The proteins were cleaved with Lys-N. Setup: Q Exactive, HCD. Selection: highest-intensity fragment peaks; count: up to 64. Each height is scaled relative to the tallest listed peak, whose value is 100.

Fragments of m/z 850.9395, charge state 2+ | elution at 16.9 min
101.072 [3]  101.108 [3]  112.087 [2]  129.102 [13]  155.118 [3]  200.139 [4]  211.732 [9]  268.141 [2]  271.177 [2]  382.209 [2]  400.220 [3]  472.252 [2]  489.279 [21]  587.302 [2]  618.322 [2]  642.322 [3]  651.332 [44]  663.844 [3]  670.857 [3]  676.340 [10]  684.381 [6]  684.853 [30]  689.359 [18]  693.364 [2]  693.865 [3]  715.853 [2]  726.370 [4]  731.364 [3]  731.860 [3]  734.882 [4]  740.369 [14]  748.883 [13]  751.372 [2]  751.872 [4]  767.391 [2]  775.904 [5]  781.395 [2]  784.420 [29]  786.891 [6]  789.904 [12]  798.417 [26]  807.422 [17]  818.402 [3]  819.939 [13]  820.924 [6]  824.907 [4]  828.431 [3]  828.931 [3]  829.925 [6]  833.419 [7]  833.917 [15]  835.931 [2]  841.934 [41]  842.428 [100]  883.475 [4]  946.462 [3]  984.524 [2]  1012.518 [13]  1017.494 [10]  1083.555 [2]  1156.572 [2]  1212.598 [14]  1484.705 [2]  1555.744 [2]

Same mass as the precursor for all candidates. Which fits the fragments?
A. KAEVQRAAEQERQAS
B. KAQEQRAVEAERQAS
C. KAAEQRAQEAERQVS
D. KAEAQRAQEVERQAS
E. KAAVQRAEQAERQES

C; KAAEQRAQEAERQVS. The b and y ions that match come to 4 for A, 4 for B, 22 for C, 14 for D and 6 for E.

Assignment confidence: confident
Ion assignments:
ion	m/z
prec-NH3++	842.43
y11++	651.33
prec-H2O++	841.93
b12++	684.85
b14++	798.42
y4+	489.28
y6+	689.36
b11+	1212.60
b13-NH3++	740.37
b9+	1012.52
b13++	748.88
b14-NH3++	789.90
b12-NH3++	676.34
y9+	1017.49
b6+	684.38
y14++	786.89
b2+	200.14
b8+	883.48
y13++ iso1	751.87
y11-H2O++	642.32
y7+	818.40
y8+	946.46
Q immonium	101.07
b4+	400.22
a1+	101.11
y4-NH3+	472.25
y13-NH3+	1484.71
y14-NH3+	1555.74
y10++	587.30
a9+	984.52
y10-NH3+	1156.57
b10+	1083.56
b4-H2O+	382.21
y5+	618.32
y13++	751.37
b3+	271.18
R-NH3 immonium	112.09
y12++	715.85